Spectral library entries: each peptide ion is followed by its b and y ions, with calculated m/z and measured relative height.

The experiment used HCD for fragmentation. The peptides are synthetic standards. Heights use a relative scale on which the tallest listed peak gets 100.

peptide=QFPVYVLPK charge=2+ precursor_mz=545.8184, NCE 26
147.113 3 "y1"
244.166 25 "y2"
276.134 20 "b2"
357.250 13 "y3"
408.255 87 "y7²⁺"
456.318 7 "y4"
481.789 3 "y8²⁺"
619.381 24 "y5"
718.450 8 "y6"
815.503 100 "y7"
962.571 2 "y8"

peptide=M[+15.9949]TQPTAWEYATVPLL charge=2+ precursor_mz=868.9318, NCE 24
132.102 1 "y1"
245.186 4 "y2"
342.239 100 "y3"
377.149 3 "b3"
441.307 4 "y4"
646.286 3 "b6"
832.366 4 "b7"
961.408 5 "b8"
1124.472 2 "b9"
1195.509 3 "b10"
1296.557 4 "b11"
1395.625 16 "b12"

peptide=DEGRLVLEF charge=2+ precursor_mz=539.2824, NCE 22
166.086 69 "y1"
245.077 10 "b2"
295.129 18 "y2"
335.680 3 "b6²⁺"
392.222 10 "b7²⁺"
408.213 14 "y3"
456.743 37 "b8²⁺"
458.199 3 "b4"
507.281 2 "y4"
571.283 5 "b5"
670.352 48 "b6"
783.436 78 "b7"
833.488 15 "y7"
912.479 100 "b8"

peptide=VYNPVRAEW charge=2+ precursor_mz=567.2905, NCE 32
205.097 12 "y1"
263.139 25 "b2"
377.182 7 "b3"
379.203 15 "y6²⁺"
436.225 2 "y7²⁺"
561.278 5 "y4"
660.346 6 "y5"
729.404 2 "b6"
757.399 100 "y6"
800.441 2 "b7"
871.442 80 "y7"
929.484 8 "b8"
1034.505 15 "y8"

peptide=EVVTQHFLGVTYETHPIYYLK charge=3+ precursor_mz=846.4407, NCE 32
147.113 39 "y1"
229.118 52 "b2"
260.197 23 "y2"
328.187 13 "b3"
398.734 2 "y6²⁺"
423.260 18 "y3"
429.234 7 "b4"
467.263 12 "y7²⁺"
506.267 2 "b9²⁺"
517.787 5 "y8²⁺"
555.801 1 "b10²⁺"
557.293 4 "b5"
582.308 3 "y9²⁺"
586.324 23 "y4"
606.325 3 "b11²⁺"
663.840 6 "y10²⁺"
694.352 18 "b6"
699.408 5 "y5"
714.364 11 "y11²⁺"
763.898 2 "y12²⁺"
792.409 8 "y13²⁺"
796.460 100 "y6"
841.420 18 "b7"
848.951 8 "y14²⁺"
871.431 7 "b15²⁺"
919.957 2 "b16²⁺"
922.485 7 "y15²⁺"
933.519 17 "y7"
954.504 17 "b8"
976.499 8 "b17²⁺"
991.015 15 "y16²⁺"
1011.526 17 "b9"
1034.567 18 "y8"
1058.031 12 "b18²⁺"
1105.568 5 "y18²⁺"
1110.594 17 "b10"
1139.563 7 "b19²⁺"
1155.102 3 "y19²⁺"
1163.609 15 "y9"
1196.105 2 "b20²⁺"
1211.642 5 "b11"
1326.673 11 "y10"
1374.705 2 "b12"
1427.721 14 "y11"
1503.748 4 "b13"
1526.789 2 "y12"
1583.810 7 "y13"
1604.796 3 "b14"
1696.895 6 "y14"
1741.854 2 "b15"
1843.963 2 "y15"

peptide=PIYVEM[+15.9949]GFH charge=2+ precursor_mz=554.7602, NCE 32
156.077 56 "y1"
211.144 79 "b2"
303.145 14 "y2"
360.167 23 "y3"
374.207 27 "b3"
449.692 3 "y7²⁺"
473.276 3 "b4"
507.202 20 "y4"
602.318 3 "b5"
636.245 28 "y5"
735.313 36 "y6"
898.376 100 "y7"
1011.460 18 "y8"

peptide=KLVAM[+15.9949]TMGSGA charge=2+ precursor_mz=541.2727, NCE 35
147.076 100 "y2"
234.108 20 "y3"
242.186 10 "b2"
280.167 6 "b5²⁺"
291.130 11 "y4"
330.691 9 "b6²⁺"
341.255 26 "b3"
396.211 2 "b7²⁺"
412.292 13 "b4"
422.170 4 "y5"
424.722 3 "b8²⁺"
468.238 2 "b9²⁺"
496.749 2 "b10²⁺"
523.218 4 "y6"
559.327 14 "b5"
660.375 32 "b6"
791.415 15 "b7"
848.437 17 "b8"
935.469 12 "b9"
992.490 6 "b10"

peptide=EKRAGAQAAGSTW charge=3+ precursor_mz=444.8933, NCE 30
205.097 100 "y1"
306.145 16 "y2"
371.204 8 "b7²⁺"
406.722 21 "b8²⁺"
414.246 2 "b3"
442.241 16 "b9²⁺"
470.752 17 "b10²⁺"
514.268 10 "b11²⁺"
538.268 6 "y11²⁺"
542.305 6 "b5"
564.791 5 "b12²⁺"
613.342 5 "b6"
741.400 9 "b7"
812.437 10 "b8"
883.474 9 "b9"
940.496 12 "b10"
1027.528 2 "b11"

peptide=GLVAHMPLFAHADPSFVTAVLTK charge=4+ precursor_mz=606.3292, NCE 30
147.113 9 "y1"
171.113 11 "b2"
248.160 19 "y2"
270.181 6 "b3"
316.703 4 "y6²⁺"
361.245 18 "y3"
460.313 22 "y4"
478.277 11 "b5"
531.350 31 "y5"
587.813 8 "b11²⁺"
609.318 24 "b6"
623.332 6 "b12²⁺"
632.398 100 "y6"
680.845 55 "b13²⁺"
729.372 5 "b14²⁺"
731.466 22 "y7"
772.888 44 "b15²⁺"
846.422 30 "b16²⁺"
878.535 4 "y8"
895.956 12 "b17²⁺"

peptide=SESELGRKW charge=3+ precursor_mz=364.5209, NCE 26
205.097 6 "y1"
217.082 37 "b2"
273.661 2 "y4²⁺"
330.203 22 "y5²⁺"
394.724 7 "y6²⁺"
438.240 100 "y7²⁺"
444.233 3 "b8²⁺"
502.762 19 "y8²⁺"
546.315 23 "y4"
659.399 33 "y5"
788.441 3 "y6"